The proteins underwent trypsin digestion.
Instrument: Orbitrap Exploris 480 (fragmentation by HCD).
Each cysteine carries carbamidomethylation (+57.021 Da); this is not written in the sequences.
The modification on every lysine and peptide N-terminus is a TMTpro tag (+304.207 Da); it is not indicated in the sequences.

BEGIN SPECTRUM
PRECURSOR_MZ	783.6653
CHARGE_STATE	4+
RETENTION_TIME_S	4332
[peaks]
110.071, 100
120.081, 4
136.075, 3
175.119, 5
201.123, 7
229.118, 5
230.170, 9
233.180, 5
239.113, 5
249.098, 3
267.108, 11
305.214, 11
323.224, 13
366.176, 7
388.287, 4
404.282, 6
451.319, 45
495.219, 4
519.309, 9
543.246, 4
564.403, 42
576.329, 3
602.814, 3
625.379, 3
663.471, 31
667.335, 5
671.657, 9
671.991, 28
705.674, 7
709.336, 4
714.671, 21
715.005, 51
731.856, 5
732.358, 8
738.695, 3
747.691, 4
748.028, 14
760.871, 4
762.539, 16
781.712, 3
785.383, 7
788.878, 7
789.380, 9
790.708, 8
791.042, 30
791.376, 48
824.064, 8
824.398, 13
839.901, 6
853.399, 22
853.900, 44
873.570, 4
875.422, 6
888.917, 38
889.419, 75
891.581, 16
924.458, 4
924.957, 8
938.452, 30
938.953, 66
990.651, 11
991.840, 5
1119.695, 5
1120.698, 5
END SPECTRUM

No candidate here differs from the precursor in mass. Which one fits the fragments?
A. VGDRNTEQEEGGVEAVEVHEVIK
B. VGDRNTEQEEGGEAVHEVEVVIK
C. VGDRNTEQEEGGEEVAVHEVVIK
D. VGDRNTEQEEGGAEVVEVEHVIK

B (VGDRNTEQEEGGEAVHEVEVVIK). Ion types: b and y; matched: 11 for A, 21 for B, 15 for C and 13 for D.

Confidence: 99%
Interpreted peaks: 110.07: immonium H, 201.12: int(EV-CO), 229.12: int(EV), 239.11: int(HE-CO), 249.10: int(HE-H2O), 267.11: int(HE), 305.21: intact tag, 366.18: int(VHE), 404.28: b1+, 451.32: y1+, 495.22: int(HEVE), 519.31: y11+++, 564.40: y2+, 576.33: b3+, 602.81: b8++, 663.47: y3+, 667.34: b9++, 671.66: b16+++, 714.67: b17+++, 715.01: b17+++ M+1, 731.86: b10++, 732.36: b10++ M+1, 747.69: b18+++, 762.54: y4+, 788.88: b12++, 789.38: b12++ M+1, 790.71: b19+++, 853.40: b13++, 853.90: b13++ M+1, 873.57: y5-H2O+, 888.92: b14++, 889.42: b14++ M+1, 891.58: y5+, 938.45: b15++, 990.65: y6+, 1119.70: y7+, 1120.70: y7+ M+1